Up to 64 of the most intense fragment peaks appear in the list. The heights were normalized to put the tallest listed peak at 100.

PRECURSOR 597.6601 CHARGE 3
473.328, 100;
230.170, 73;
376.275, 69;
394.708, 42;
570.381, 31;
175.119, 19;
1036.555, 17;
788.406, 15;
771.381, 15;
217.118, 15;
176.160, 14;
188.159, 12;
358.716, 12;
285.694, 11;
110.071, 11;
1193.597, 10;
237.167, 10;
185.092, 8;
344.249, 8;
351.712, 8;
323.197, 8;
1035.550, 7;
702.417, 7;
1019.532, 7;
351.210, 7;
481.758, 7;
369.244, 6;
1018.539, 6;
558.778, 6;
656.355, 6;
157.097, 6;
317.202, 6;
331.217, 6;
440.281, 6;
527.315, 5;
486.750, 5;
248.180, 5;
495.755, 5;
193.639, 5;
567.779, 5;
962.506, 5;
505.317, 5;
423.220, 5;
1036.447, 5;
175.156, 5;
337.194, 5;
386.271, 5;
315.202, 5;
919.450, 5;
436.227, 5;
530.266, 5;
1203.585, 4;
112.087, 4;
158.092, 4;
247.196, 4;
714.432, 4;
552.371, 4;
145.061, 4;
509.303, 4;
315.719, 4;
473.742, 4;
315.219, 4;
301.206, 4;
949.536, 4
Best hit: [TMT6plex]-RASEDTTSGSPPK[TMT6plex] (very strong)
Share of listed intensity explained: 64%
Bond coverage: 9 of 12
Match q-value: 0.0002
Species: Homo sapiens
Precursor neutral mass: 1789.958 Da
Stretches of unproven order: A2-E4
Peak labels:
* 112.087 = R-NH3 immonium
* 145.061 = int. SG
* 157.097 = int. SP-CO
* 185.092 = int. SP
* 193.639 = b1(2+)
* 230.170 = tag ion
* 237.167 = y2(2+)
* 285.694 = y3(2+)
* 337.194 = b4(2+)
* 376.275 = y1
* 386.271 = b1
* 394.708 = b5(2+)
* 436.227 = b6-H2O(2+)
* 440.281 = b2-NH3
* 473.328 = y2
* 486.750 = b7-H2O(2+)
* 495.755 = b7(2+)
* 527.315 = b3-NH3
* 530.266 = b8-H2O(2+)
* 552.371 = y3-H2O
* 558.778 = b9-H2O(2+)
* 567.779 = b9(2+)
* 570.381 = y3
* 656.355 = b4-NH3
* 714.432 = y5
* 771.381 = b5-NH3
* 788.406 = b5
* 1203.585 = b10-H2O

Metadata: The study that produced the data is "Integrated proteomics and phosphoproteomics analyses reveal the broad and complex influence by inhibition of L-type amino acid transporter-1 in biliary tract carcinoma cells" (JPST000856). The sample originates from Homo sapiens. Experimental condition: strain: KKU-213; material: biliary tract cancer cells; extract: whole proteome. The protease used was trypsin. Instrument used: Q Exactive.